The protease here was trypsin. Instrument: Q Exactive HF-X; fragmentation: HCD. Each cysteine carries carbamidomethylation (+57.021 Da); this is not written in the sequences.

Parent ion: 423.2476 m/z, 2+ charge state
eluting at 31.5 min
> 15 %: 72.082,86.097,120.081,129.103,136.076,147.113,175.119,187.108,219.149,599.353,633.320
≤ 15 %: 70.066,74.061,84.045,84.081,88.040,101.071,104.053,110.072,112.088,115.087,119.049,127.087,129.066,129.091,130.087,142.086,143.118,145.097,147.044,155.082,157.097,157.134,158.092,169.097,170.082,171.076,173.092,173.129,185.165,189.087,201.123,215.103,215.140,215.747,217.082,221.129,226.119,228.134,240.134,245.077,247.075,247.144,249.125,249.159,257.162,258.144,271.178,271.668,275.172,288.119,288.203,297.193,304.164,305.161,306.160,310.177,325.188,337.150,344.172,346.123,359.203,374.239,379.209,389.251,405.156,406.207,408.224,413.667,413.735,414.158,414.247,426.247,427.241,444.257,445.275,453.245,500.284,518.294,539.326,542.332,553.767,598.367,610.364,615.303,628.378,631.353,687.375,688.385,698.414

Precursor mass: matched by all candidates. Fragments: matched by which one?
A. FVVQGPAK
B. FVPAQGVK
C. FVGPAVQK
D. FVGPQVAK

C - FVGPAVQK. Matched b and y fragment ions: 5 for A, 4 for B, 10 for C and 8 for D.

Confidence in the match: secure
What each peak is: imm. P at 70.066, imm. V at 72.082, imm. Q-17 at 84.045, imm. K-17 at 84.081, imm. Q at 101.071, imm. F at 120.081, y1-18 at 129.103, y1-17 at 130.087, y1 at 147.113, a2 at 219.149, int(GPA) at 226.119, b2 at 247.144, y2-18 at 257.162, y2-17 at 258.144, y5^2 at 271.668, y2 at 275.172, b3 at 304.164, int(VGPA) at 325.188, y3 at 374.239, p-18^2 at 414.247, y4 at 445.275, y5 at 542.332, y6 at 599.353, y7 at 698.414